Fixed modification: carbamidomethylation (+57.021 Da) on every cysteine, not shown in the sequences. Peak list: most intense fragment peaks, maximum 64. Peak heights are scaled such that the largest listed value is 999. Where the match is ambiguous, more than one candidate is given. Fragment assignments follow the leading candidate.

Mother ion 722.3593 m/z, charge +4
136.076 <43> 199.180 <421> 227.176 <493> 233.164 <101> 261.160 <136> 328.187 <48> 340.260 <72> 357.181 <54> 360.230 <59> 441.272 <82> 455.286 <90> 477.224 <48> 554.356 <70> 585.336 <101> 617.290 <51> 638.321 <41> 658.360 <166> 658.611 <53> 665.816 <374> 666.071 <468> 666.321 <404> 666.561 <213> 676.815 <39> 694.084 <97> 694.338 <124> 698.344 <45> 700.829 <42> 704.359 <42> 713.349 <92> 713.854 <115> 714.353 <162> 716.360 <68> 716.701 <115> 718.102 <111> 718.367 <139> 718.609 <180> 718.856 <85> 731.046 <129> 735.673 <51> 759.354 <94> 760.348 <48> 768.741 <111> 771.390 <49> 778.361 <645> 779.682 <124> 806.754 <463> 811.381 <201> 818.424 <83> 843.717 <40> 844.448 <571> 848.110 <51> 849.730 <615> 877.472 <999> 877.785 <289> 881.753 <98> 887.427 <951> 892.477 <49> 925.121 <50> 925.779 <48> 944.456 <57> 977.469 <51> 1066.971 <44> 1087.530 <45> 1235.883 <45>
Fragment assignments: y24+++ at 887.427, y21+++ at 778.361, y23+++ at 849.730, b2 at 227.176, y24++++ M+1 at 666.071, a2 at 199.180, y24++++ M+2 at 666.321, y24++++ at 665.816, y22+++ at 811.381, y25++++ M+1 at 694.338, p-NH3++++ at 718.102, y25++++ at 694.084, y20+++ at 759.354, y6 at 713.349, b4 at 455.286, LIDV internal at 441.272, b3 at 340.260, b5 at 554.356, y6++ at 357.181, y19+++ at 735.673, y25+++ at 925.121, IDV internal at 328.187, y4 at 477.224, b20++ at 1087.530
Assignment: LLIDVGANLEAHDCHFGTPLHVACAR
Posterior probability: 90%
Runners-up: none in contention
Modified residues: only the fixed ones | Share of listed intensity explained: 52% | Cleavages seen: 9 of 25 | Precursor neutral mass: 2885.408 Da

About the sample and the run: The sample: run type: standard. MS/MS fragmentation: HCD. Sample: chemically synthesised peptides.